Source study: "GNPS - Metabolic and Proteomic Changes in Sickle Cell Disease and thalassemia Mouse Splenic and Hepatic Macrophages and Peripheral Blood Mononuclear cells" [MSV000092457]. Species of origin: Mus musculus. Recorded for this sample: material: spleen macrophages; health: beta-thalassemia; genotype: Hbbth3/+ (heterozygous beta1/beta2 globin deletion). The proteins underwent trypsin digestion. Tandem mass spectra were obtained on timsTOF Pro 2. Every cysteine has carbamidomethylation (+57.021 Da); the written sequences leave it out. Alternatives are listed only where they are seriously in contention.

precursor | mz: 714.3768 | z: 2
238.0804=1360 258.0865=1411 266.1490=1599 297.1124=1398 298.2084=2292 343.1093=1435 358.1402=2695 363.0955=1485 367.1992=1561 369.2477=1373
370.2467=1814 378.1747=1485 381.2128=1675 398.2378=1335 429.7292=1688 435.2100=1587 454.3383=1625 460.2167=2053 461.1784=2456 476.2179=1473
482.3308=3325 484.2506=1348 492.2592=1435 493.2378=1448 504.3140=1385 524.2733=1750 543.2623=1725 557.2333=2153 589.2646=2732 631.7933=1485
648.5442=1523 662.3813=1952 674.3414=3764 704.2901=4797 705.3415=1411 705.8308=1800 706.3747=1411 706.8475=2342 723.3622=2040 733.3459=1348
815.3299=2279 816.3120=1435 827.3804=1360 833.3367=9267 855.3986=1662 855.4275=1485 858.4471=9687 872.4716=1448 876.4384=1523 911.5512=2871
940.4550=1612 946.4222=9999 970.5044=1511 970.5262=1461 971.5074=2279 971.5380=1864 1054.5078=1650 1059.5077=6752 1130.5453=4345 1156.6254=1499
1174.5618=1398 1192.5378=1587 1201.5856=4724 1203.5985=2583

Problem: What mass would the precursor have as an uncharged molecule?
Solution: 1426.739 Da, from (m/z − 1.00728) × 2.

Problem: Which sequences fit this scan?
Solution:
1) LLAALLEDEGGNGR, probability 99%

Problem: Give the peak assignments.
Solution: y6 589.2646, y7 +D 704.2901, y8 +E 833.3367, y9 +L 946.4222, y10 +L 1059.5077, y11 +A 1130.5453, y12 +A 1201.5856, b3 +LLA 298.2084, b4 +A 369.2477, b5 +L 482.3308, y8-H2O 815.3299, y8-NH3 816.3120, a5 454.3383

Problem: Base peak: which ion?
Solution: mz=946.4222; ion=y9; description=the last 9 residues (LEDEGGNGR), charge 1+

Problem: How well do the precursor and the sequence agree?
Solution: The deviation from the calculated m/z of 714.3781 is -1.8 ppm.

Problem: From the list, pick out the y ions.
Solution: y6, y7, y8, y9, y10, y11 and y12.